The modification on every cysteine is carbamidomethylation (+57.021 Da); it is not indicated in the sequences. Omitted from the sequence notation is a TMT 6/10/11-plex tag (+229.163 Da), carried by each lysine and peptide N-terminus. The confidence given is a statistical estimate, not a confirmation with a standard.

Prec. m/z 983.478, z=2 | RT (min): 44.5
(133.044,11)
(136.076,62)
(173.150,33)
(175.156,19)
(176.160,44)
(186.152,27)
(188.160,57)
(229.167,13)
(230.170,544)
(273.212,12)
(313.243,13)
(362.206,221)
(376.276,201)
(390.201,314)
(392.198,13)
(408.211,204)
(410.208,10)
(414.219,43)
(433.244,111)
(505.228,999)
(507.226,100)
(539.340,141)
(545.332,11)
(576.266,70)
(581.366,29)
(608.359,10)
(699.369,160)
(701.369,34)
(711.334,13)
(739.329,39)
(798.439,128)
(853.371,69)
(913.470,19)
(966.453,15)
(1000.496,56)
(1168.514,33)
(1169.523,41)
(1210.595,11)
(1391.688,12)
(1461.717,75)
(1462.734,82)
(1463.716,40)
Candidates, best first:
  CN[+0.9840]AYNISDVCYK	99%
Mods: deamidation on N2 | Formula: C79[13C]8H134N18[15N]2O27S2 | Intensity explained: 78% | Bond coverage: 11 of 11 | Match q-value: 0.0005 | Measured neutral mass: 1964.941 Da | Residues whose order the peaks leave open: none
Identified fragments: 505.228 -> b2; 230.170 -> cleaved tag; 390.201 -> b1; 362.206 -> a1; 376.276 -> y1; 699.369 -> y3; 539.340 -> y2; 798.439 -> y4; 1461.717 -> y10; 576.266 -> b3; 853.371 -> b5; 136.076 -> imm(Y); 1000.496 -> y6; 1169.523 -> b8 isotope; 739.329 -> b4; 1168.514 -> b8; 913.470 -> y5; 966.453 -> b6; 711.334 -> a4; 133.044 -> imm(C(cam)); 1210.595 -> y8-NH3

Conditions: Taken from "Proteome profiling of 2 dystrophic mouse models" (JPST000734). The sample comes from Mus musculus. Experimental condition: strain: C57BL/6 background; material: tibialis anterior muscle; health: mixed: healthy and Duchenne muscular dystrophy models; time: 80 weeks of age; multiplexed genotypes: wild type, mdx, mdx52 (3 mice each); fraction: IEF fraction 13. The proteins had been digested by trypsin. The fragmentation method was HCD, and the measurements were made on Q Exactive.